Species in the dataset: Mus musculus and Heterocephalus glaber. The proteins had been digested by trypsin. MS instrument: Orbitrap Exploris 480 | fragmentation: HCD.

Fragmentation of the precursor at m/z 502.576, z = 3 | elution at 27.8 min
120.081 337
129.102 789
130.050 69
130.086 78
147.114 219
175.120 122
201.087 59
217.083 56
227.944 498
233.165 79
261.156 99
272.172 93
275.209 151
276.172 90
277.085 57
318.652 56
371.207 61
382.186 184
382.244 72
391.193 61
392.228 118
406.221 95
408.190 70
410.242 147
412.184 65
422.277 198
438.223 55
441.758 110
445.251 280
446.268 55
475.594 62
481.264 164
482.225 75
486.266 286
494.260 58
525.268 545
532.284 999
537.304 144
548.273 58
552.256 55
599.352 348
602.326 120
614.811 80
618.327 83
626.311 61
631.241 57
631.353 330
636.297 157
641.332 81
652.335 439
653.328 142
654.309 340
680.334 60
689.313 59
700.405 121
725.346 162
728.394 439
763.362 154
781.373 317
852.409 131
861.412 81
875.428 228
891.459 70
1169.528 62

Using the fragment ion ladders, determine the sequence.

A precursor at m/z 502.576 with charge 3+ means a neutral mass of 1504.706 Da.

Start at 19.018 (water plus a proton) and follow the y series from the C-terminus:
y1 147.114: +128.096 = K
y2 275.209: +128.095 = K
y3 422.277: +147.068 = F
y4 537.304: +115.027 = D
y5 652.335: +115.031 = D
y6 781.373: +129.038 = E
y7 852.409: +71.036 = A
Whole peptide (MH+) minus the last y ion: 653.30 = an unassigned stretch

b ladder, starting at 1.007 for a proton, read from the N-terminus:
b 410.242: +409.235 = an unassigned stretch
b 525.268: +115.026 = D
b 654.309: +129.041 = E
b 725.346: +71.037 = A

Partial sequence: (409.235 Da)DEAEDDFKK.

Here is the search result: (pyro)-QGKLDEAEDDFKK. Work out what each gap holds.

(pyro)-QGKL weighs 409.233, for the gap of 409.235.
Calculated mass 1504.705 Da; observed 1504.706 Da.

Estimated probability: 0.99
Annotated peaks:
| m/z | ion |
|---|---|
| 147.114 | y1 |
| 275.209 | y2 |
| 422.277 | y3 |
| 537.304 | y4 |
| 652.335 | y5 |
| 781.373 | y6 |
| 391.193 | y6²⁺ |
| 852.409 | y7 |
| 410.242 | b4 |
| 525.268 | b5 |
| 654.309 | b6 |
| 725.346 | b7 |
| 129.102 | y1-H2O |
| 130.086 | y1-NH3 |
| 763.362 | y6-H2O |
| 382.186 | y6-H2O²⁺ |
| 482.225 | y8-H2O²⁺ |
| 392.228 | b4-H2O |
| 636.297 | b6-H2O |
| 318.652 | b6-H2O²⁺ |
| 382.244 | a4 |
| 120.081 | imm(F) |
Looks chimeric with: LRSELEM(ox)VSGNVR [z=3] - y1 175.120, y4 445.251, b4 486.266, y5 532.284, b5 599.352, y6 631.353, b6 728.394, b7 875.428